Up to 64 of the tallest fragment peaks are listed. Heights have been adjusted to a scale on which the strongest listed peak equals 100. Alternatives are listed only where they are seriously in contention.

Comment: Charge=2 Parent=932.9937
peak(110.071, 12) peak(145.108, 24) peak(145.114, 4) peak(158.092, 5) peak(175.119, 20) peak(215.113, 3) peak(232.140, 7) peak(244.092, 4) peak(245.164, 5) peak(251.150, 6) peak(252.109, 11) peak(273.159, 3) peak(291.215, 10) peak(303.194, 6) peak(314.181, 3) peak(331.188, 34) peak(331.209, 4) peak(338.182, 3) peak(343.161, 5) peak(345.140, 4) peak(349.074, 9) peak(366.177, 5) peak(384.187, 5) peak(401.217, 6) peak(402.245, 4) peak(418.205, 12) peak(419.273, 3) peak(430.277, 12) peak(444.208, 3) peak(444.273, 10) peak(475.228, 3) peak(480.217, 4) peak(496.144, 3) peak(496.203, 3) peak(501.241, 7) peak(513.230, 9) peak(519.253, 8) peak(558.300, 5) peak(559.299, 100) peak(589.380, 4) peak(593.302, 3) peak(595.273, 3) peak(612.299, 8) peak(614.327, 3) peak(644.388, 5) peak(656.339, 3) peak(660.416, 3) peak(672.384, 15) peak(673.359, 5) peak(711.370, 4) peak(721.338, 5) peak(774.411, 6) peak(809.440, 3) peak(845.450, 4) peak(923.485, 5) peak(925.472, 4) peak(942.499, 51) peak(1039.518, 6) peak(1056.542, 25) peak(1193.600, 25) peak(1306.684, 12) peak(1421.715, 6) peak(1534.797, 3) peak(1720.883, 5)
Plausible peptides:
1. [iTRAQ4plex]-WIDIHNPATNEVVGR (99%)
Mods: an iTRAQ 4-plex tag on the N-terminus
Formula: C80[13C]3H129N24[15N]O24
Theoretical neutral mass: 1863.9713 Da
Error: +0.8 ppm
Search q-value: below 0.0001
From protein: Methylmalonate-semialdehyde/malonate-semialdehyde dehydrogenase [acylating], mitochondrial (Aldh6a1, Q9EQ20)
Measured neutral mass: 1863.973 Da
Stretches of unproven order: N10-E11
Ion assignments:
* 110.07 = imm(H)
* 145.11 = intact tag
* 158.09 = y1-NH3
* 175.12 = y1
* 215.11 = y2-NH3
* 232.14 = y2
* 244.09 = internal NE
* 251.15 = internal IH
* 252.11 = internal HN
* 303.19 = a1
* 314.18 = y3-NH3
* 331.19 = b1
* 331.21 = y3
* 343.16 = internal NEV
* 345.14 = internal TNE
* 366.18 = internal DIH
* 384.19 = internal NPAT
* 430.28 = y4
* 444.21 = internal TNEV
* 444.27 = b2
* 480.22 = internal DIHN
* 513.23 = internal PATNE
* 559.30 = b3
* 612.30 = internal PATNEV
* 644.39 = a4
* 656.34 = y6-NH3
* 672.38 = b4
* 673.36 = y6
* 774.41 = y7
* 809.44 = b5
* 845.45 = y8
* 923.49 = b6
* 925.47 = y9-NH3
* 942.50 = y9
* 1039.52 = y10-NH3
* 1056.54 = y10
* 1193.60 = y11
* 1421.72 = y13

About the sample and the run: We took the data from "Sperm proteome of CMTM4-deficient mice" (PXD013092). The sample derives from Mus musculus. Conditions of this sample: material: sperm; itraq mix: Cmtm4 knockout and wild type. Protein cleavage by trypsin. The measurements were made on Q Exactive.